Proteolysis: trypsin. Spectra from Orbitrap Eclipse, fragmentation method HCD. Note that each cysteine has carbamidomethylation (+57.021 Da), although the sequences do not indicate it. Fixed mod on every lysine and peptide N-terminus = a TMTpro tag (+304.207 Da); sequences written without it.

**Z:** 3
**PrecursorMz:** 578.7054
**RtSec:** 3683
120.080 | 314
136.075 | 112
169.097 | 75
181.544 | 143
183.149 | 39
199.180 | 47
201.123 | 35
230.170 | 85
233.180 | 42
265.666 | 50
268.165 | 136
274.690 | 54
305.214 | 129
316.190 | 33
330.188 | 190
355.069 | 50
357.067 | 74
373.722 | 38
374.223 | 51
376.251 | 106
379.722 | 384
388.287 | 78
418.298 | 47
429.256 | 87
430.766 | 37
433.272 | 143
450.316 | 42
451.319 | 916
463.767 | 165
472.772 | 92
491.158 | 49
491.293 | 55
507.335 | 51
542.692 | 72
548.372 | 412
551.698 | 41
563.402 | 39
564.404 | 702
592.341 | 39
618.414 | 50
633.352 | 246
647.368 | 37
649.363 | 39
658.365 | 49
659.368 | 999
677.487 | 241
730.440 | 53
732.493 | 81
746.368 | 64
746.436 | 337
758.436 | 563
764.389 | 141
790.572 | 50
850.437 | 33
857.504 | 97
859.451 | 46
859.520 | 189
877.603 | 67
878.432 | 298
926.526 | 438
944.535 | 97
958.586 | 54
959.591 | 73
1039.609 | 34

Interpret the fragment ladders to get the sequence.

Neutral mass 1733.094 Da (precursor m/z 578.7054, 3+).

y series, read from the C-terminus, starting from water plus a proton (19.018):
y1 451.319: +432.301 = K(+304.21)
y2 564.404: +113.085 = L/I
y3 677.487: +113.083 = L/I
y4 790.572: +113.085 = L/I
y5 877.603: +87.031 = S
From the last y ion up to MH+: 856.50 = a stretch of undetermined residues

b series, N-terminal end first, starting from the mass of a proton (1.007):
b1 376.251: +375.244 = A with the terminal +304.21
b2 433.272: +57.021 = G
b4 659.368: +226.096 = maybe E + P; order not shown
b5 758.436: +99.068 = V
b6 857.504: +99.068 = V
b7 944.535: +87.031 = S

From these steps alone: AG[gap 226.096]VVSLLLK. Leu and Ile weigh the same, so both are written L.

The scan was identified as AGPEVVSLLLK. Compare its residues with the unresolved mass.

PE weighs 226.095, for the gap of 226.096.
Its calculated mass is 1733.095 Da, and the precursor gives 1733.094.

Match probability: 99%
Labelled peaks: 659.368 b4; 451.319 y1; 564.404 y2; 758.436 b5; 926.526 b7-H2O; 677.487 y3; 433.272 b2; 305.214 cleaved tag; 376.251 b1; 857.504 b6; 944.535 b7; 877.603 y5; 730.440 a5; 790.572 y4; 201.123 int(SL); 1039.609 b8-H2O